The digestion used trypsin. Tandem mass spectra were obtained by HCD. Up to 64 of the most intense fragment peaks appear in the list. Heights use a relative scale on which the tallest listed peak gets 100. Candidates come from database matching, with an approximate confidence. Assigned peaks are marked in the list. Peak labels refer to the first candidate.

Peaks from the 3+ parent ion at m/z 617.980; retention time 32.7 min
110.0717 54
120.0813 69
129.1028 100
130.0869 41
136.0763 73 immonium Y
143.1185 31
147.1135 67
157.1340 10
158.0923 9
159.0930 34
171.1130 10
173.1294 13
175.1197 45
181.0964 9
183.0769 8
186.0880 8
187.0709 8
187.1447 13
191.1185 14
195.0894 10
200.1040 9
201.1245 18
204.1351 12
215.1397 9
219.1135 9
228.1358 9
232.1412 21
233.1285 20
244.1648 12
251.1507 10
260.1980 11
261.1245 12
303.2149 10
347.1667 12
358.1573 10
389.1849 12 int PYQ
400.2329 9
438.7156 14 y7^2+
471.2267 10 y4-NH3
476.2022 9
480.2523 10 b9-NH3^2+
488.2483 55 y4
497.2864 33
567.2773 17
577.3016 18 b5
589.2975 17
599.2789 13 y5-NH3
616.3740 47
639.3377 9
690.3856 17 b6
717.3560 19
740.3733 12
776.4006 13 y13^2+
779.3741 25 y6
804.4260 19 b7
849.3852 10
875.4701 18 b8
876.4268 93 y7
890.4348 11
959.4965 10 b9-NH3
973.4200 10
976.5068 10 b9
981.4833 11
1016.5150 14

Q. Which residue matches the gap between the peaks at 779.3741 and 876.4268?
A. The interval measures 97.0527 and matches proline (P), residue mass 97.0528.

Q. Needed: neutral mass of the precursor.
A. A neutral mass of 1850.918 Da follows from (m/z − 1.00728) × 3.

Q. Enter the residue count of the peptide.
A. Peptide length = 16 residues.

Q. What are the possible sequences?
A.
1. KGDLYLNATPYQPSRE (confident)

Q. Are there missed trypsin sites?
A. Cleavage was missed after K1 and R15, for a total of 2.

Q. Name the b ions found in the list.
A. b5, b6, b7, b8 and b9.